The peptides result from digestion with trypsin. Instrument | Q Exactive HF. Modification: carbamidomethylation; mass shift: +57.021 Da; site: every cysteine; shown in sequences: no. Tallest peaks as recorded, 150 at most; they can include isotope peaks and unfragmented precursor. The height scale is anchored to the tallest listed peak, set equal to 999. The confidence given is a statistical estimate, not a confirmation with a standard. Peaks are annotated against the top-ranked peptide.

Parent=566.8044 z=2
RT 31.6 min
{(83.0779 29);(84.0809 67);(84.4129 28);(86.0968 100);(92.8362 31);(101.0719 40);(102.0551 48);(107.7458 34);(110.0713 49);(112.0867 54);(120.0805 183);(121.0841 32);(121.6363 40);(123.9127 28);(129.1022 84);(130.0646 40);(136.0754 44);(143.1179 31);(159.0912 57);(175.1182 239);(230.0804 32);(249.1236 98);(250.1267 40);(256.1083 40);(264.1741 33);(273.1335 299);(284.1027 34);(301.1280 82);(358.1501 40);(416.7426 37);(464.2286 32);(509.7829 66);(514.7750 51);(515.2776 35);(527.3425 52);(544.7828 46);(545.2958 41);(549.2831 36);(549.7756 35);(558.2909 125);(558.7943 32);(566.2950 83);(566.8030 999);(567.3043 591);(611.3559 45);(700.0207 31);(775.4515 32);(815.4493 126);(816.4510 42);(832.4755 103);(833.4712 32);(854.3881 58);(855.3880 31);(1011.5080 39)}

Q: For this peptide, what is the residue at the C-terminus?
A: R, that is, arginine.

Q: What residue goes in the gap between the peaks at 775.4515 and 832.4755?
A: The separation is 57.0240, consistent with glycine (G) at residue mass 57.0215.

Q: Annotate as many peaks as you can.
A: 112.0867 imm R-17, 120.0805 imm F, 121.0841 imm F 13C, 159.0912 imm W, 175.1182 y1, 249.1236 FT internal, 250.1267 FT internal 13C, 264.1741 y4(2+), 273.1335 a2, 284.1027 b2-17, 301.1280 b2, 358.1501 b3, 416.7426 y7(2+), 509.7829 y8(2+), 527.3425 y4, 558.2909 parent-17(2+), 558.7943 parent-17(2+) 13C, 566.8030 parent(2+), 567.3043 parent(2+) 13C, 611.3559 y5-17, 775.4515 y6, 815.4493 y7-17, 816.4510 y7-17 13C, 832.4755 y7, 833.4712 y7 13C

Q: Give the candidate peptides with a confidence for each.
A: NWGFTPVRR
Certainty: firm
Lower-ranked matches: none

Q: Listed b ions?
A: b2 and b3.

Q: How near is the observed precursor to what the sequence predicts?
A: Error +0.4 ppm vs. calculated m/z 566.8042.

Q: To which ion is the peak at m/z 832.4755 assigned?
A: mz=832.4755; ion=y7; description=the last 7 residues (GFTPVRR), charge 1+

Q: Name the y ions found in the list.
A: y1, y4, y6, y7 and y8.